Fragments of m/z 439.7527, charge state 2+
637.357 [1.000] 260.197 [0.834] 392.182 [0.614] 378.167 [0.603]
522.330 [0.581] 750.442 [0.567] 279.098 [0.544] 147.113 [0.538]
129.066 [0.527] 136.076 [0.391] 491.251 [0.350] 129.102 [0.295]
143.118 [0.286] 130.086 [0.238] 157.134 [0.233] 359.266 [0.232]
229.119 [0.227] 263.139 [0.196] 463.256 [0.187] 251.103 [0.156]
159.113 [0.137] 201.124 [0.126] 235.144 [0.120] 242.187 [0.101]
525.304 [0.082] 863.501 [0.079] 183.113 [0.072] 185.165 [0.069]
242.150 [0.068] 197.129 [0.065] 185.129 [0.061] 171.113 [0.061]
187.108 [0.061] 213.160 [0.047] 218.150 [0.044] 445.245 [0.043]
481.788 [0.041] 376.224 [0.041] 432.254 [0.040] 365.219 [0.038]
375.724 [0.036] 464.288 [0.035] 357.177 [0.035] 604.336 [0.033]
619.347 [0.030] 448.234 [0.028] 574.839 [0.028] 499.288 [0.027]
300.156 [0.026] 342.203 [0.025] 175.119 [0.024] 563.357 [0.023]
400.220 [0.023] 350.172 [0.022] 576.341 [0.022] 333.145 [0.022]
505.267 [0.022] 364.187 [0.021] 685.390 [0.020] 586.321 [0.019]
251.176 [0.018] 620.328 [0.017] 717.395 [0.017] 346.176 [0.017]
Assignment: GALDYVIK
Assignment confidence: 0.99
Also possible: none close
Elemental formula: C41H67N9O12
Theoretical neutral mass: 877.4909 Da
Precursor mass error: -0.1 ppm
Matched intensity: 84%
Bond coverage: 6 of 7
Organism: Sulfurospirillum multivorans
Order taken from the database: G1-A2
Matched peaks: {"b2": 129.066, "y1-H2O": 129.102, "y1-NH3": 130.086, "immonium Y": 136.076, "y1": 147.113, "internal AL-CO": 157.134, "internal AL": 185.129, "internal VI-CO": 185.165, "internal LD-CO": 201.124, "internal VI": 213.160, "internal LD": 229.119, "internal YV-CO": 235.144, "b3": 242.150, "y2-H2O": 242.187, "internal DY-CO": 251.103, "y2": 260.197, "internal YV": 263.139, "internal DY": 279.098, "internal ALD": 300.156, "b4": 357.177, "y3": 359.266, "y6++": 375.724, "internal YVI": 376.224, "internal DYV": 378.167, "internal LDY": 392.182, "internal LDYV": 491.251, "y4": 522.330, "y5-H2O": 619.347, "y5-NH3": 620.328, "y5": 637.357, "y6": 750.442}
Probably mixed in: GLVSVGDKVVFAK (3+, m/z 440.26): b2 171.113, y2 218.150, y3 365.219, y4 464.288, y5 563.357, y8 863.501

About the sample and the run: The study's record names Sulfurospirillum multivorans and Sulfurospirillum cavolei NBRC 109482. Protein digestion was performed with trypsin. The measurements used Orbitrap Fusion as the mass spectrometer and HCD for fragmentation.